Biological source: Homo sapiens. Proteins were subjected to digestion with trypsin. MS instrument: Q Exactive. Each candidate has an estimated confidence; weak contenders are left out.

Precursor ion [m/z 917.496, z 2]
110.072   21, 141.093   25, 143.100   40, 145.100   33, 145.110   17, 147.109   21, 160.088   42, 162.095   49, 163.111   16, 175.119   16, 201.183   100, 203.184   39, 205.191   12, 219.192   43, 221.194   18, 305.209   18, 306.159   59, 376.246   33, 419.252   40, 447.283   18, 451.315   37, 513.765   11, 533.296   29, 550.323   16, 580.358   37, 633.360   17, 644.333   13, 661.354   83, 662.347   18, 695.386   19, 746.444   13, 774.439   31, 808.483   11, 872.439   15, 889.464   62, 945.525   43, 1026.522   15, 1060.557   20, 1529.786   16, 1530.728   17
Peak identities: {"661.35": "b3", "889.46": "b5", "945.53": "y5", "419.25": "b1", "580.36": "y2", "451.32": "y1", "774.44": "b4", "533.30": "b2", "110.07": "immonium H", "1060.56": "y6", "695.39": "y3", "305.21": "whole tag", "633.36": "a3", "1026.52": "b6", "872.44": "b5-NH3", "644.33": "b3-NH3", "746.44": "a4", "513.77": "b6++"}
Peptide: (+304.21)-NNQIDHIDEK(+304.21)
Match confidence: 99%
Molecular formula: C64[13C]14H128N22[15N]2O26
Calculated monoisotopic mass: 1832.9842 Da
Explained intensity: 44%
Backbone bonds with an ion: 9 of 9
Observed mass: 1832.977 Da
Stretches of unproven order: none